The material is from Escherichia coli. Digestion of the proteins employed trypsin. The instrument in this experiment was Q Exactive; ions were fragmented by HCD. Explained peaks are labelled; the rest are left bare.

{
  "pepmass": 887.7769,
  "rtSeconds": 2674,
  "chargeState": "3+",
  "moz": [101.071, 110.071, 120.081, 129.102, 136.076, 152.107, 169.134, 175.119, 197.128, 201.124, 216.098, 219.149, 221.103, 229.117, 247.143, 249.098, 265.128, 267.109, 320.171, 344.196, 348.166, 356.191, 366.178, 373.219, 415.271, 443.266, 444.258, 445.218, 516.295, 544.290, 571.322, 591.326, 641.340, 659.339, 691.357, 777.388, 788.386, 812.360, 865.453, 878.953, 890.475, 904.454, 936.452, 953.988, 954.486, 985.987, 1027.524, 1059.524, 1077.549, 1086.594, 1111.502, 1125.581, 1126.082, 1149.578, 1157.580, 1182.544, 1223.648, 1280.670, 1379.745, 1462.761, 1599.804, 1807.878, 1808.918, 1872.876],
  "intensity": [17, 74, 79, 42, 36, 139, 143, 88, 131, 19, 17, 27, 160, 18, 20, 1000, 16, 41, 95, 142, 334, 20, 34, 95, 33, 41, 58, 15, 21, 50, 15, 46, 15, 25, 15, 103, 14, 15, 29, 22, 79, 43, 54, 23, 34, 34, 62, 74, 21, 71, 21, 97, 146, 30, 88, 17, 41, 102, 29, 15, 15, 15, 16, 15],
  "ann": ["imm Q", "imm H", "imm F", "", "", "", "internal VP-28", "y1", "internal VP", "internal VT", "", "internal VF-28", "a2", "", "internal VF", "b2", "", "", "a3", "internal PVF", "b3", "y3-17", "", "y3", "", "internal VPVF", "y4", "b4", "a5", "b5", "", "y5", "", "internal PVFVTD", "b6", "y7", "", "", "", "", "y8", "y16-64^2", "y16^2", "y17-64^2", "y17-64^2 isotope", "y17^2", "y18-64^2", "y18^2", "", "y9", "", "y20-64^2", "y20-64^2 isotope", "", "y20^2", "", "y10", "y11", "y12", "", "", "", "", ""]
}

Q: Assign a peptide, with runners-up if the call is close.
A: [Gln->pyro-Glu]-QHVPVFVTDEM[Oxidation]VGHK[Crotonyl]LGEFAPTR
Reliability: 99%

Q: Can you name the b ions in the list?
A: b2, b3, b4, b5 and b6.

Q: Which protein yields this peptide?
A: Small ribosomal subunit protein uS19 (rpsS, P0A7U5), residues 56 to 78.

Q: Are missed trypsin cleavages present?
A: There are none.

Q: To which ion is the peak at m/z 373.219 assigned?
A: The ion observed at m/z 373.219 is y3. It represents the last 3 residues (PTR), charge 1+.